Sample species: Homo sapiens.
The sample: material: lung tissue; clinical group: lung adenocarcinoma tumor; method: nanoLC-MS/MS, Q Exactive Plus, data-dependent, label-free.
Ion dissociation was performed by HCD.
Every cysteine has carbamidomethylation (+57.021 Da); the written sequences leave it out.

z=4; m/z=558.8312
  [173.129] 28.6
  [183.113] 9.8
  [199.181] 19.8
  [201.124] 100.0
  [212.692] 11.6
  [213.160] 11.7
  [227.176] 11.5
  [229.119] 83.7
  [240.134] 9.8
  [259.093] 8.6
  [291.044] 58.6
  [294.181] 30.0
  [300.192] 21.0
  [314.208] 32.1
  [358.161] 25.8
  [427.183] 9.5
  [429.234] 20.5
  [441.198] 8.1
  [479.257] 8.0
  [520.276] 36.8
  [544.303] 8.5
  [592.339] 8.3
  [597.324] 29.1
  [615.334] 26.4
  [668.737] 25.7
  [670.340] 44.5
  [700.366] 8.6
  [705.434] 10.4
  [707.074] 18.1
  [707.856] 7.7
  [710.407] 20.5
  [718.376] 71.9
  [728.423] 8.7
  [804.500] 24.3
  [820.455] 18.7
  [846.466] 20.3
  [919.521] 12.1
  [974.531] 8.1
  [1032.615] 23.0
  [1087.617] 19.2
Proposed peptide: LDLLEHVLVILQKPTPEFK 99%
Modifications: none
Elemental formula: C106H174N24O28
Theoretical neutral mass: 2231.2929 Da
Matched intensity: 59%
Bonds covered: 10 of 18
From protein: Talin-2 (TLN2, Q9Y4G6)
Organism: Homo sapiens
Measured neutral mass: 2231.296 Da
Residues whose order the peaks leave open: L3-V7, L8-V9, P14-T15, P16-E17, F18-K19
Fragment ions:
- 199.181: LL-CO internal
- 201.124: a2
- 213.160: VL internal
- 227.176: LL internal
- 229.119: b2
- 294.181: y2
- 314.208: a3
- 479.257: y8-NH3^2+
- 520.276: y4
- 544.303: y9^2+
- 592.339: y10-NH3^2+
- 668.737: y17^3+
- 700.366: y6-H2O
- 707.074: y18^3+
- 718.376: y6
- 820.455: b7
- 846.466: y7
- 974.531: y8
- 1032.615: b9
- 1087.617: y9